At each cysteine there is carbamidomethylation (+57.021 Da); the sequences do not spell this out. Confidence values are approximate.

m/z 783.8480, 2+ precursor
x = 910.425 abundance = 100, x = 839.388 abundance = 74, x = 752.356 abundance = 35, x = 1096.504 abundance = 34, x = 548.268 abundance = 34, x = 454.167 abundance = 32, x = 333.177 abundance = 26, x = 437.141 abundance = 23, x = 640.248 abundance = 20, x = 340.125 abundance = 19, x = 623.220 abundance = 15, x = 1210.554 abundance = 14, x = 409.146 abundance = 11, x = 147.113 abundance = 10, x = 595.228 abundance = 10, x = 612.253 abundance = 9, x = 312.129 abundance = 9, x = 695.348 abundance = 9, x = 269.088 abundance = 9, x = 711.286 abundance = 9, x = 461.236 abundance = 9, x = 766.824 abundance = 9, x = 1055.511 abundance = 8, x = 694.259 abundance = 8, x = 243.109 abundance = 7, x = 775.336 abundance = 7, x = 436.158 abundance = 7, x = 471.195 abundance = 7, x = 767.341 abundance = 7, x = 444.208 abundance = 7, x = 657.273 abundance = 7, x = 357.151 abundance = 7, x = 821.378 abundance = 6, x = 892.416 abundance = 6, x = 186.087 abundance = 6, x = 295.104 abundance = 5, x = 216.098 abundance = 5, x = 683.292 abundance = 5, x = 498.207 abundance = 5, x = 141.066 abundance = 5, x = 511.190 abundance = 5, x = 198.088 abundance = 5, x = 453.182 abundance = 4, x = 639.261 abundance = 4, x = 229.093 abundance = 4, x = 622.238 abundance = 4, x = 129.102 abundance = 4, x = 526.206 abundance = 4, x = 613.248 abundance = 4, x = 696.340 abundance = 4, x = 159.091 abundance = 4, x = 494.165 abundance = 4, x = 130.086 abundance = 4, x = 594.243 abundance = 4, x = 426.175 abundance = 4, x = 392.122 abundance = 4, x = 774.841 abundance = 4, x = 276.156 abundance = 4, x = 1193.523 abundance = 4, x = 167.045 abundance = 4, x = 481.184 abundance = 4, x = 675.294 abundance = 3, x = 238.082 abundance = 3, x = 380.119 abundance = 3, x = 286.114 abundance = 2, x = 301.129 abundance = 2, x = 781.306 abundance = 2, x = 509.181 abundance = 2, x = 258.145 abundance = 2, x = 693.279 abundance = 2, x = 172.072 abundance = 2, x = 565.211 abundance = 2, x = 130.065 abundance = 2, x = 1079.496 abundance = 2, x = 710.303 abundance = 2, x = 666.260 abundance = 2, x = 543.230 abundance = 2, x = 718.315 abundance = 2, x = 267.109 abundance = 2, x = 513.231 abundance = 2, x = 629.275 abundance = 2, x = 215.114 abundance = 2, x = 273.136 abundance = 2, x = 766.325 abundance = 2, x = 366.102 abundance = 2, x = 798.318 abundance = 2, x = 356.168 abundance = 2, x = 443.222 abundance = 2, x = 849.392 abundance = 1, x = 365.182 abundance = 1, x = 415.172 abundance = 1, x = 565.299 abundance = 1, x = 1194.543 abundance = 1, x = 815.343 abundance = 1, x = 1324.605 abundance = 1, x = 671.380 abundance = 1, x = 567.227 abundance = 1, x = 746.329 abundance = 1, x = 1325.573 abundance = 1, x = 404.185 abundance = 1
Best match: GGAGNNWASGFSQGEK (near certain)
Modifications: none | Chemical formula: C66H95N21O24 | Explained intensity: 69% | Observed mass: 1565.681 Da | Residues whose order the peaks leave open: G1-A3, G10-F11
Assigned peaks: {"y_1-H2O": 129.102, "y_1-NH3": 130.086, "y_1": 147.113, "immonium W": 159.091, "internal GN": 172.072, "b_3": 186.087, "internal SQ-H2O": 198.088, "a_4": 215.114, "internal SQ": 216.098, "internal NN": 229.093, "b_4": 243.109, "y_2-H2O": 258.145, "internal NW-CO": 273.136, "y_2": 276.156, "internal GNN": 286.114, "internal NW": 301.129, "y_3": 333.177, "b_5-NH3": 340.125, "b_5": 357.151, "internal NNW": 415.172, "y_4-H2O": 443.222, "y_4-NH3": 444.208, "b_6-H2O": 453.182, "b_6-NH3": 454.167, "y_4": 461.236, "b_6": 471.195, "y_5": 548.268, "a_7": 629.275, "b_7-H2O": 639.261, "b_7-NH3": 640.248, "b_7": 657.273, "b_8-H2O": 710.303, "b_8-NH3": 711.286, "y_14-NH3++": 718.315, "y_15-H2O++": 746.329, "y_7": 752.356, "precursor-H2O++": 774.841, "precursor-NH3++": 775.336, "b_9-NH3": 798.318, "b_9": 815.343, "y_8-H2O": 821.378, "y_8": 839.388, "y_9-H2O": 892.416, "y_9": 910.425, "y_10": 1096.504, "y_11-NH3": 1193.523, "y_11": 1210.554}

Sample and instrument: The sample comes from Homo sapiens. Fragmentation method: HCD.